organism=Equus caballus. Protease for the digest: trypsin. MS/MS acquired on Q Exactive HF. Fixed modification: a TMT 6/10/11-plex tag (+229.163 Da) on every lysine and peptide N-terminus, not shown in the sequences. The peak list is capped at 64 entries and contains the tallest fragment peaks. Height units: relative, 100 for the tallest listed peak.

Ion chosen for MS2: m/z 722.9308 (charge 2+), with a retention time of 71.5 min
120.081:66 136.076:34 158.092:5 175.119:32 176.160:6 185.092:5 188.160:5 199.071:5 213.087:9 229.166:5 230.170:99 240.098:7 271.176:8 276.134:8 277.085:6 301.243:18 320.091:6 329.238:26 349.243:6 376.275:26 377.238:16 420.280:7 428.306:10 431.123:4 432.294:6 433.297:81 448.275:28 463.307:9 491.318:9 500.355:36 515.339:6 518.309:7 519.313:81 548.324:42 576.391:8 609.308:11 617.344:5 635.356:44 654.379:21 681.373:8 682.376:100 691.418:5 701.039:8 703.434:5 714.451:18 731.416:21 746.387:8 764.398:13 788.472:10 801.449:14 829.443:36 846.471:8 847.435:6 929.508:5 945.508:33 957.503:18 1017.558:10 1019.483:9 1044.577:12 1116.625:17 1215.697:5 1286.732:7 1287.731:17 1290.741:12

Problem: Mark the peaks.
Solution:
m/z 175.119: y1 +R
m/z 500.355: y4 +VIL
m/z 714.451: y6 +VD
m/z 1017.558: y9 +STD
m/z 1116.625: y10 +V
m/z 329.238: b1 +V
m/z 428.306: b2 +V
m/z 515.339: b3 +S
m/z 731.416: b5 +TD
m/z 945.508: b7 +VD
m/z 1044.577: b8 +V
m/z 158.092: y1-NH3
m/z 271.176: y2-NH3
m/z 301.243: a1
m/z 230.170: tag ion

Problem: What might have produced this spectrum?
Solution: VVSTDVDVILR - near certain, 99%

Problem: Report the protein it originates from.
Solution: Palmitoyl-protein thioesterase ABHD10, mitochondrial (ABHD10, F6ZNA7), residues 264 to 274; it is shared, with other genes numbering 1.

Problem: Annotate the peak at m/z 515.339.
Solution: That's b3 at m/z 515.339, in other words the first 3 residues (VVS), charge 1+.